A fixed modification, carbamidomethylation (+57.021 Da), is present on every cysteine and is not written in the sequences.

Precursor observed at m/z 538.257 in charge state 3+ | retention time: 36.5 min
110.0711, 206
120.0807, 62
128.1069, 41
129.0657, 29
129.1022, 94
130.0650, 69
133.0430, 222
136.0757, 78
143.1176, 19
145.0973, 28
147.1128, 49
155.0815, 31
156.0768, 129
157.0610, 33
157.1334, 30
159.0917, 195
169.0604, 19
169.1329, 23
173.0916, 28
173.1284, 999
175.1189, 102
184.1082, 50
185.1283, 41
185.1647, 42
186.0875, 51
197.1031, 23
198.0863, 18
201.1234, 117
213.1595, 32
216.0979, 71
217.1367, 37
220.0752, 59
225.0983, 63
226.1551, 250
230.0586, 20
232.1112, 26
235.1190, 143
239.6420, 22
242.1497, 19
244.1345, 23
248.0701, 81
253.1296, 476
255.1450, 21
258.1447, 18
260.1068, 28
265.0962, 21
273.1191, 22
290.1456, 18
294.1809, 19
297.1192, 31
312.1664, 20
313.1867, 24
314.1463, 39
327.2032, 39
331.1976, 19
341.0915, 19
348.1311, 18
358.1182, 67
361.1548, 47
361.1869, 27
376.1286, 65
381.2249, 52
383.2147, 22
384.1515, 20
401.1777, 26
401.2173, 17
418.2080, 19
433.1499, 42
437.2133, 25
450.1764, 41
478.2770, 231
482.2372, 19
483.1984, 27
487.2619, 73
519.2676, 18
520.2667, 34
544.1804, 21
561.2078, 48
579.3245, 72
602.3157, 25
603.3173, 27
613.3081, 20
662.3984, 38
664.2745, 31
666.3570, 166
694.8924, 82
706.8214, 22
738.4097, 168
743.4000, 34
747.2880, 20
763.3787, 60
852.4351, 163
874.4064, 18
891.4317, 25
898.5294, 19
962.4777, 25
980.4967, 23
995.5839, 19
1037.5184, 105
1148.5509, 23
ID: SICSQGQWSTPKPH
Posterior probability: 99%
Molecular formula: C69H105N21O22S | Monoisotopic mass: 1611.7464 Da | Explained intensity: 65% | Source protein: Gamma-aminobutyric acid type B receptor subunit 1 (GABBR1, Q9UBS5) | Protein positions: 143-156 | Organism: Homo sapiens | Neutral mass: 1611.749 Da | Stretches of unproven order: S1-I2, S4-Q5
Peak identities:
110.07 → Imm-H
133.04 → Imm-C(cam)
156.08 → y1
159.09 → Imm-W
173.13 → a2
186.09 → QG internal
198.09 → SQ-H2O internal
201.12 → b2
216.10 → SQ internal
220.08 → CS-CO internal
226.16 → PK internal
230.06 → CS-H2O internal
235.12 → y2-H2O
239.64 → y4++
248.07 → CS internal
253.13 → y2
273.12 → SQG internal
314.15 → QGQ internal
327.20 → TPK internal
358.12 → CSQ-H2O internal
361.15 → b3
376.13 → CSQ internal
381.22 → y3
401.18 → SQGQ internal
418.21 → y7-NH3++
433.15 → CSQG internal
478.28 → y4
482.24 → y8-NH3++
579.32 → y5
666.36 → y6
706.82 → y12++
852.44 → y7
962.48 → y8-H2O
980.50 → y8
1037.52 → y9
1148.55 → y10-NH3

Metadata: This one is from Homo sapiens. Experimental condition: clinical group: histologically normal; time: adult; material: frontal cortex; extract: basic reversed-phase peptide fractionation; method: basic reversed-phase fractionation, LTQ Orbitrap Elite; fraction: 04. Fragmentation | HCD.